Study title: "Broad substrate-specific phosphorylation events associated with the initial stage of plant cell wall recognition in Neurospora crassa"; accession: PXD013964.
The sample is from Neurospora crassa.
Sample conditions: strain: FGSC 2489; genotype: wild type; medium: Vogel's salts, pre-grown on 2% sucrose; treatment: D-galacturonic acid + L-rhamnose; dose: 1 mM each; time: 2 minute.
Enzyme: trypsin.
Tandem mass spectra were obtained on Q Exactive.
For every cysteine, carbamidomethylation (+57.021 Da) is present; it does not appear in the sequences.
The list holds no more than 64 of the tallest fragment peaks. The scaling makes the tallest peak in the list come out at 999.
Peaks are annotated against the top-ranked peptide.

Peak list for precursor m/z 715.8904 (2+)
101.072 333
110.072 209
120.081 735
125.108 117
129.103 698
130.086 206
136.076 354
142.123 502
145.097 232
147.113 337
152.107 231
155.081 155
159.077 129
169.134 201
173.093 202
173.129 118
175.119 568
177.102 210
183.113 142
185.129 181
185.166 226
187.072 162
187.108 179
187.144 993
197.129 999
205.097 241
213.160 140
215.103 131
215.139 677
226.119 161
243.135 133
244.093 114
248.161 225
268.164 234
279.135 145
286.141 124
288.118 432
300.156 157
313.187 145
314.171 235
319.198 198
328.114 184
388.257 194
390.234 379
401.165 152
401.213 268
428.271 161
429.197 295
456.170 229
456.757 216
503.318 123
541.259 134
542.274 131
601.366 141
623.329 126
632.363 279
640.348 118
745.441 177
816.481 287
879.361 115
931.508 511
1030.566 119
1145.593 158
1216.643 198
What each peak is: none
Ranking: not identified
Observed mass: 1429.766 Da